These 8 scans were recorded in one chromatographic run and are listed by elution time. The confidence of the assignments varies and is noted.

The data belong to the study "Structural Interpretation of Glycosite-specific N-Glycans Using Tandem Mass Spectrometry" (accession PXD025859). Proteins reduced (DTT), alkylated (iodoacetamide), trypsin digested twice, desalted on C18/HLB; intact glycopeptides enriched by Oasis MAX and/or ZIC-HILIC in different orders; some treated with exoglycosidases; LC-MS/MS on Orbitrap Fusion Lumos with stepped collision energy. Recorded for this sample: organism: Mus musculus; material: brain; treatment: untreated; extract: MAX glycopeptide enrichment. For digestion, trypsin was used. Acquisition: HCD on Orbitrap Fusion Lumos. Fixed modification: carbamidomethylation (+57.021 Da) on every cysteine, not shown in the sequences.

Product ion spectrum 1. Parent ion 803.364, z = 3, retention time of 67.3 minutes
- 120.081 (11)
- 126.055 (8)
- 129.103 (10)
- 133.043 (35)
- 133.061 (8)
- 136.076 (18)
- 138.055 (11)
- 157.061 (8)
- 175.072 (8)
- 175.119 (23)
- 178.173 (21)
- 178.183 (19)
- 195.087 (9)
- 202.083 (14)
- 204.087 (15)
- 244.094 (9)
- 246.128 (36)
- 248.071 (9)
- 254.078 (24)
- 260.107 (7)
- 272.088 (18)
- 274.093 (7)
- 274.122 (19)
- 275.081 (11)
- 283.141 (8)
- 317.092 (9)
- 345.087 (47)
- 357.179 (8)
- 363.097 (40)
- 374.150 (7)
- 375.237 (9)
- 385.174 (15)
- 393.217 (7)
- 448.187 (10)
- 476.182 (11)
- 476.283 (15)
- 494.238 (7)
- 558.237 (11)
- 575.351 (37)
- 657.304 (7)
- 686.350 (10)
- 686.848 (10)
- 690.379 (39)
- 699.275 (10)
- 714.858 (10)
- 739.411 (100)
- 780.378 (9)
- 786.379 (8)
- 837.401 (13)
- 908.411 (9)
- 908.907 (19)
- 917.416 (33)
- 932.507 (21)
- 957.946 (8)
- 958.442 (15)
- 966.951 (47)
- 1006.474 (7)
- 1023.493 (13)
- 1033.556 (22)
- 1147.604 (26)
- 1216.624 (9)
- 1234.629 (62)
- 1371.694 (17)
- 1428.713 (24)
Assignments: {"1234.63": "y11", "345.09": "b3-H2O", "966.95": "y17++", "363.10": "b3", "690.38": "y6", "575.35": "y5", "246.13": "CI-CO internal", "133.04": "imm C(cam)", "917.42": "y16++", "1147.60": "y10", "1428.71": "y13", "175.12": "y1", "1033.56": "y9", "932.51": "y8", "274.12": "CI internal", "908.91": "y16-NH3++", "1371.69": "y12", "958.44": "y17-NH3++", "476.28": "y4", "202.08": "SN internal", "1023.49": "y18++", "837.40": "y15++", "476.18": "b4", "275.08": "CN internal", "714.86": "y13++", "686.85": "y12++ isotope", "448.19": "a4", "686.35": "y12++", "375.24": "y3", "780.38": "y14++", "908.41": "y16-H2O++", "1216.62": "y11-H2O", "248.07": "SC internal", "195.09": "GH internal", "957.95": "y17-H2O++", "175.07": "a2", "260.11": "VC internal", "374.15": "VCN internal"}
Match: N(deam)SCIVCNMGHSNTEIDVTSLR 95%

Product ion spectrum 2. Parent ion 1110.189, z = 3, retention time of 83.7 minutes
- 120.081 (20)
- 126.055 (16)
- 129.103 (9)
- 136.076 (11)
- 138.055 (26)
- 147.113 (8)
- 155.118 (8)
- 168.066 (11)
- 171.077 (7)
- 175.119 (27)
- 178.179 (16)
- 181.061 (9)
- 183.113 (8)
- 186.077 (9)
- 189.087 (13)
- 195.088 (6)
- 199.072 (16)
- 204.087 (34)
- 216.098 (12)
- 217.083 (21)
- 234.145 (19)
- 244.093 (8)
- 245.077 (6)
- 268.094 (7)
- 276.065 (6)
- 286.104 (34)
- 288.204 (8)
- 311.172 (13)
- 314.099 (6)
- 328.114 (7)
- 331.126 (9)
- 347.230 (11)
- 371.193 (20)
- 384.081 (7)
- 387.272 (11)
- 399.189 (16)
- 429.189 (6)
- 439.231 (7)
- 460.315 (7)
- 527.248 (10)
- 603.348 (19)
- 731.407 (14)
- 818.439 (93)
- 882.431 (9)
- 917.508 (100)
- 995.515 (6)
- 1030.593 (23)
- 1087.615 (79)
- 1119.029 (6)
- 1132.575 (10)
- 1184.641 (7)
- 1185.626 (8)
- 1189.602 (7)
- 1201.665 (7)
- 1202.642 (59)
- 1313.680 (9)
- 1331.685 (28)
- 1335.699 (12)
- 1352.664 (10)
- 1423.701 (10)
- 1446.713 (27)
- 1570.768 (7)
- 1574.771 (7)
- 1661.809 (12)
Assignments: {"917.51": "y8", "818.44": "y7", "1087.62": "y10", "286.10": "b3-H3PO4", "175.12": "y1", "1030.59": "y9", "217.08": "b2", "120.08": "imm F", "603.35": "y5", "199.07": "b2-H2O", "399.19": "b4-H3PO4", "731.41": "y6", "189.09": "a2", "216.10": "SQ internal", "136.08": "imm Y", "387.27": "y3", "1132.58": "b10-H3PO4", "527.25": "b5-H3PO4", "1423.70": "b13-H3PO4", "1352.66": "y24++", "331.13": "SQD internal", "1313.68": "y12-NH3", "882.43": "b8-H3PO4", "244.09": "QD internal", "288.20": "y2", "1570.77": "b14-H3PO4", "384.08": "b3", "1184.64": "y11-NH3", "1201.67": "y11", "1189.60": "b11-H3PO4", "429.19": "HGYA internal", "245.08": "DE internal", "195.09": "HG internal", "995.52": "b9-H3PO4"}
Match: SES(ph)LQQNLLHGYAFSQDENGIVSQSEVIR 90%; S(ph)ESLQQNLLHGYAFSQDENGIVSQSEVIR 5%
Too few site-determining ions to place the modification firmly.

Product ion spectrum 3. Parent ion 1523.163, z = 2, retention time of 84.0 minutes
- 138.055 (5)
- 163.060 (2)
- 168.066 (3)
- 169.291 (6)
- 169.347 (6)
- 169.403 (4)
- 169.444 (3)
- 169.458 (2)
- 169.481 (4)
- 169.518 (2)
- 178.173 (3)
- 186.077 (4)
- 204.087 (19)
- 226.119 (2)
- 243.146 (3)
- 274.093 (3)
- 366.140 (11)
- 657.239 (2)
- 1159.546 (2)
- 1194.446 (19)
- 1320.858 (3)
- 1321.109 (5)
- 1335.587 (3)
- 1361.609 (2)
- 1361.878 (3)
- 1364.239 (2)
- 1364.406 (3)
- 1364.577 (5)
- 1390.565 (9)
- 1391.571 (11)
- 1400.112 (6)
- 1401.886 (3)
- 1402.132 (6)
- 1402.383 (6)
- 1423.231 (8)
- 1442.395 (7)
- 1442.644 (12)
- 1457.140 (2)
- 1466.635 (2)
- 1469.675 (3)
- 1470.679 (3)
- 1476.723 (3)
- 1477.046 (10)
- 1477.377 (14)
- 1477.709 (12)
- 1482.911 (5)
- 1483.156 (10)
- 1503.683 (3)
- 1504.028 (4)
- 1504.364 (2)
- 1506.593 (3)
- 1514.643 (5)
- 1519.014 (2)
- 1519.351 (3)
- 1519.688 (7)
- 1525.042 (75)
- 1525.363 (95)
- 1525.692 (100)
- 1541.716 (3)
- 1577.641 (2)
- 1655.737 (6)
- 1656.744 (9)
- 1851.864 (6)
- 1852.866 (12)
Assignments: {"1194.45": "y11", "1852.87": "b16 isotope", "1391.57": "y13 isotope", "1656.74": "b14 isotope", "1390.57": "y13", "1851.86": "b16", "1655.74": "b14", "1514.64": "p-NH3++", "1470.68": "b12 isotope", "243.15": "b2", "1469.68": "b12", "226.12": "b2-NH3"}
Match: NKPPEIDITCWDADPVPEEEEGFEGGD 60%

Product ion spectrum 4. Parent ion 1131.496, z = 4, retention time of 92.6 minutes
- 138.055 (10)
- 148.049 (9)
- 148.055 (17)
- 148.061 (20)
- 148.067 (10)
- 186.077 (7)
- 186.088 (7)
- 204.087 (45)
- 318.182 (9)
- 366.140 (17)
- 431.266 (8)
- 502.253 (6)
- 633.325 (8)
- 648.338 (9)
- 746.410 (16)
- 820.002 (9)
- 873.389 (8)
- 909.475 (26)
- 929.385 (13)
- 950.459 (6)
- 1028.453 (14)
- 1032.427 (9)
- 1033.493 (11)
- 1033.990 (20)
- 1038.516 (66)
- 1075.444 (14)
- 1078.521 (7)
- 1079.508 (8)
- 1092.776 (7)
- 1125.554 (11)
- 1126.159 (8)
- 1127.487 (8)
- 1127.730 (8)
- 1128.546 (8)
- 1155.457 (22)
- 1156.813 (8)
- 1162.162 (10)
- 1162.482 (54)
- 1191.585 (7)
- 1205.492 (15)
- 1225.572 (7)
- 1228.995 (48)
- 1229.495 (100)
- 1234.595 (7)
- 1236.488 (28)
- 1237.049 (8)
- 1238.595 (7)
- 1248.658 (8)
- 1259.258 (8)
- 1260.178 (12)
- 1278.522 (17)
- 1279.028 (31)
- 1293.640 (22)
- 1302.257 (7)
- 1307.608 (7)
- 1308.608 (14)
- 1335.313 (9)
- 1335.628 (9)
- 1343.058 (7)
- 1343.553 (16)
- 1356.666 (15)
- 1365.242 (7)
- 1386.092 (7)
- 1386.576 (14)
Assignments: {"1229.50": "y20++ isotope", "1038.52": "b9", "1229.00": "y20++", "1279.03": "y21++ isotope", "909.48": "b8", "1155.46": "y19++", "1278.52": "y21++", "746.41": "b7", "1075.44": "y18++", "1162.16": "y30+++", "318.18": "b3", "1248.66": "b11", "633.33": "b6", "431.27": "b4", "1386.09": "y23++"}
Match: FVAISDLYEPIDDGSESQVFCSCSYDATTHFETTCNDIK with an M+1 precursor 85%

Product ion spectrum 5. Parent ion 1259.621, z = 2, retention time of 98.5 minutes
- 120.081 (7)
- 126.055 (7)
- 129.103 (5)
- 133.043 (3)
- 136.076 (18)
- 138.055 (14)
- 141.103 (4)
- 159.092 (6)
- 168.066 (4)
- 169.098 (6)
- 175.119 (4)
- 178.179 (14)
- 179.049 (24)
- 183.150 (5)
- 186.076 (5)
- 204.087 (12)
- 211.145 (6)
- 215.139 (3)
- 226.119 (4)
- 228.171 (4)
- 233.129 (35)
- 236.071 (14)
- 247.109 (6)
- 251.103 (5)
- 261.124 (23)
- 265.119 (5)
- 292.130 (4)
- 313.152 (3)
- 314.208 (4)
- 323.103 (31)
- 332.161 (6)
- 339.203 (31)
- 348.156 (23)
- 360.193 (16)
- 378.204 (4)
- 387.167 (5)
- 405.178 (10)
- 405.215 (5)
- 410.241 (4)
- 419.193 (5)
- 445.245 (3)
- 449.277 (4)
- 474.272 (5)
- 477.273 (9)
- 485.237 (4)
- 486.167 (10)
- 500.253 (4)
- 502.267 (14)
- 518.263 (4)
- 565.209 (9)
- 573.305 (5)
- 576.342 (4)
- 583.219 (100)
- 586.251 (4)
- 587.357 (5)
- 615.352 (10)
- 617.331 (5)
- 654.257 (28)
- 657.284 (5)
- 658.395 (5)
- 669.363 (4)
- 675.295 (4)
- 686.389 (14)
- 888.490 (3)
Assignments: {"583.22": "y5", "233.13": "PY-CO internal", "339.20": "PLQ internal", "323.10": "y3", "654.26": "y6", "179.05": "y1", "261.12": "PY internal", "348.16": "PYS internal", "136.08": "imm Y", "360.19": "b3-H2O", "236.07": "y2", "686.39": "PLQYLA internal", "502.27": "PLQY internal", "405.18": "PYSG internal", "486.17": "y4", "615.35": "PLQYL internal", "477.27": "b4", "565.21": "y5-H2O", "169.10": "AP internal", "247.11": "b2-H2O", "211.15": "PL internal", "332.16": "APY internal", "419.19": "APYS internal", "405.22": "LQY internal", "183.15": "PL-CO internal", "265.12": "b2", "251.10": "YS internal", "378.20": "b3", "141.10": "AP-CO internal", "576.34": "b5", "449.28": "a4", "410.24": "APLQ internal", "314.21": "TIV internal", "292.13": "QY internal", "133.04": "imm C(cam)", "215.14": "TI internal", "445.25": "YLAP internal", "888.49": "b9-H2O"}
Match: YTIVVSATASDAAPLQYLAPYSGC 90%

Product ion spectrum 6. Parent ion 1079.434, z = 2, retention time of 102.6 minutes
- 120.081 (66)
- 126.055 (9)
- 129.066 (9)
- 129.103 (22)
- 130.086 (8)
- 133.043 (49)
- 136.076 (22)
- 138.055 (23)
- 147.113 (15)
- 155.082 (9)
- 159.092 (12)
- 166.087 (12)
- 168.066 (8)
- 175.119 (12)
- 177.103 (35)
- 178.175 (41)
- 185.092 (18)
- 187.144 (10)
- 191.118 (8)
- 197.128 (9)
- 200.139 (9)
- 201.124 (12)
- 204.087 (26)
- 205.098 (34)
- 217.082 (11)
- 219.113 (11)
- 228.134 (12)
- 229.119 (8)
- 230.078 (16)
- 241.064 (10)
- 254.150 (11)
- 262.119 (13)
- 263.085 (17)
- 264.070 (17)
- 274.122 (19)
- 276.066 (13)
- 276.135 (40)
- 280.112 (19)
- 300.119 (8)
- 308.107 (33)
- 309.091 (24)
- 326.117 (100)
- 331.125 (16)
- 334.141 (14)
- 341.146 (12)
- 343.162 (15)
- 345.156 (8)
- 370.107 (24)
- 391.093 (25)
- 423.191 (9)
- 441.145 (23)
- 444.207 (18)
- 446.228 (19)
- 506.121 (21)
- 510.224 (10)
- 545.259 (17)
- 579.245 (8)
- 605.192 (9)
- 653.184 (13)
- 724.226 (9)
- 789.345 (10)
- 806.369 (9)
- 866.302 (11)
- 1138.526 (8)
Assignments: {"326.12": "y2", "120.08": "imm F", "133.04": "imm C(cam)", "276.14": "b3", "177.10": "a2", "205.10": "b2", "308.11": "y2-H2O", "391.09": "DCD internal", "506.12": "DCDD internal", "444.21": "TDNL internal", "331.13": "TDN internal", "343.16": "DNL internal", "334.14": "AFD internal", "166.09": "y1"}
Match: GFAFDCDDVNFTTDNLCF 60%

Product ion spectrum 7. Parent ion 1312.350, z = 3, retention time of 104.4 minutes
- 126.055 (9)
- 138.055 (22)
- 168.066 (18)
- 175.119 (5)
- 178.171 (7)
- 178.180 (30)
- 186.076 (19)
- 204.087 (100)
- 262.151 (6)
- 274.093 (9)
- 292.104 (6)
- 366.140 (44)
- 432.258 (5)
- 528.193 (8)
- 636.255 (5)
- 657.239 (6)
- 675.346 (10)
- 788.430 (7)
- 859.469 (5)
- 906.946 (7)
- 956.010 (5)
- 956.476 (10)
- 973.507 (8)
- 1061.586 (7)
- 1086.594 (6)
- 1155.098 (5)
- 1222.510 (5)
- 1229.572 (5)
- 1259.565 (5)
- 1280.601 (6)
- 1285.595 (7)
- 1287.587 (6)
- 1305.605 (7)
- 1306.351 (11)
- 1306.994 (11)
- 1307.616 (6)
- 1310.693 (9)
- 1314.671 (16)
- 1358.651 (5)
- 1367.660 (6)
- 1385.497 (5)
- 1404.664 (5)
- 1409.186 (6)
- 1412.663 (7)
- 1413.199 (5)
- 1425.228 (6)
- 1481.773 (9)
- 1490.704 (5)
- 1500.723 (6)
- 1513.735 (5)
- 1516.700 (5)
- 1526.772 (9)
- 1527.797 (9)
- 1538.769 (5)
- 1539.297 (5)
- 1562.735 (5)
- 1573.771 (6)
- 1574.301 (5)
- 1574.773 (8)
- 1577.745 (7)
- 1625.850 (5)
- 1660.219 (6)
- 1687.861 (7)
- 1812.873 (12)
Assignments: {"1314.67": "b12", "1812.87": "y17", "1306.35": "p-NH3+++", "675.35": "y6", "956.48": "y18++", "1526.77": "y14", "973.51": "y9", "788.43": "y7", "906.95": "y17++", "1061.59": "b20++", "1086.59": "y10", "262.15": "y2", "175.12": "y1", "432.26": "y4", "1625.85": "b15", "1155.10": "y22++", "859.47": "y8"}
Match: STLLATIQEHGYPTINLGIVGDNPDDLLNALNEGISR with an M+1 precursor 80%; STLLATIQEHGYPTIN(deam)LGIVGDNPDDLLNALNEGISR 5%

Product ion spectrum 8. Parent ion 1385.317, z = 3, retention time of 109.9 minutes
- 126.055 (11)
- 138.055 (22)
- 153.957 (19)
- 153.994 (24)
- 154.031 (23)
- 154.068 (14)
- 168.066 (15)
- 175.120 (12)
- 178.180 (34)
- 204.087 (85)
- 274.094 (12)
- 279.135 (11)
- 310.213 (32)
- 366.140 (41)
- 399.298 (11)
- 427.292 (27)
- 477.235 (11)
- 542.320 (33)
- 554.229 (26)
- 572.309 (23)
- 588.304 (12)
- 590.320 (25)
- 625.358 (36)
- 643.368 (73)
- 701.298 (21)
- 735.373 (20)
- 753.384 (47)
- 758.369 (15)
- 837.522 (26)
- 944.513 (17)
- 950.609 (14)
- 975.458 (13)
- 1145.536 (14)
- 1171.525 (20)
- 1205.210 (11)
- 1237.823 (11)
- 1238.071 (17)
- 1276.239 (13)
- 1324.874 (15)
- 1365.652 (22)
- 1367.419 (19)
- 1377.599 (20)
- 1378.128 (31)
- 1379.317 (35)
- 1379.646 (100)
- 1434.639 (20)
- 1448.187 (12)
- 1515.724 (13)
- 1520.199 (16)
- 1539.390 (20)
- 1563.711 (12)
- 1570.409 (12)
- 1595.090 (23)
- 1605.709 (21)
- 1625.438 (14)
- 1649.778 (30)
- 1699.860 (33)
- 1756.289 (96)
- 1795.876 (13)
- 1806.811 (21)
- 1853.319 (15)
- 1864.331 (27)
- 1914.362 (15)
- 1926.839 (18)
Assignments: {"1379.65": "p-NH3+++", "1756.29": "y29++", "643.37": "b6", "625.36": "b6-H2O", "1379.32": "p-H2O+++", "542.32": "b5", "310.21": "b3-H2O", "1864.33": "y31++", "427.29": "b4", "1806.81": "y30++", "1605.71": "y26++", "1434.64": "y22++", "1377.60": "y21++", "944.51": "b9", "1145.54": "y8", "1515.72": "b15", "1276.24": "y32+++", "175.12": "y1", "399.30": "a4"}
Match: LTIVDTPGFGDAVNN(deam)SECWKPITDYVDQQFEQYFR 45%; LTIVDTPGFGDAVN(deam)NSECWKPITDYVDQQFEQYFR 15%
Too few site-determining ions to place the modification firmly.